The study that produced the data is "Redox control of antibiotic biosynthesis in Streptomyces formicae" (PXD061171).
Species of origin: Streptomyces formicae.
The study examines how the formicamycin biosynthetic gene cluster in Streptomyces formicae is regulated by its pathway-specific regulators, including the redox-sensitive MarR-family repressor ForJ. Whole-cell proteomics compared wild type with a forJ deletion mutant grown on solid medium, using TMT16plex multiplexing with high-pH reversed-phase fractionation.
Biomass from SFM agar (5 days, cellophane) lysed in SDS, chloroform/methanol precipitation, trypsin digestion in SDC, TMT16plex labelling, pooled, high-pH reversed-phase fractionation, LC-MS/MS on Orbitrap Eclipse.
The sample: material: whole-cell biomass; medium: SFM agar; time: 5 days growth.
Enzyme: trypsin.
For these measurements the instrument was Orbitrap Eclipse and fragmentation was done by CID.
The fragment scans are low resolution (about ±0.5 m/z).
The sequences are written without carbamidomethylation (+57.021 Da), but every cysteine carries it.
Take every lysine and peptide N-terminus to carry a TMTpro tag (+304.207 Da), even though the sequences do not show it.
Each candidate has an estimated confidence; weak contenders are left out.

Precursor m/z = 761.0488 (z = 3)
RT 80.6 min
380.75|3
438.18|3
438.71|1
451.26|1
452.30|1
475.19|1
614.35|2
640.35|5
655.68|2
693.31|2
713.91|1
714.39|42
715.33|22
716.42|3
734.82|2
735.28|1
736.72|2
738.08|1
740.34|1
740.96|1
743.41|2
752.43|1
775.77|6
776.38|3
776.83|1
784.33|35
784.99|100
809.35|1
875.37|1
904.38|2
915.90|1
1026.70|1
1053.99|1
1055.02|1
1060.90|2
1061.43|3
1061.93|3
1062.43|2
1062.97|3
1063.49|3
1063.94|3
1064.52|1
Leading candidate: FFDPPQLAADDRENWR
Assignment confidence: 90%
Formula: C97[13C]7H150N26[15N]2O30; Mass error: -0.1 ppm; Bond coverage: 4 of 15; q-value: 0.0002; Protein match: ATP-grasp domain-containing protein (KY5_4565, A0A291QDP5); Species: Streptomyces formicae
Peak annotations: y5^2 at 380.75, y6^2 at 438.18, y8 at 1061.43, y13^2 at 784.33, b3 at 714.39, b3 isotope at 715.33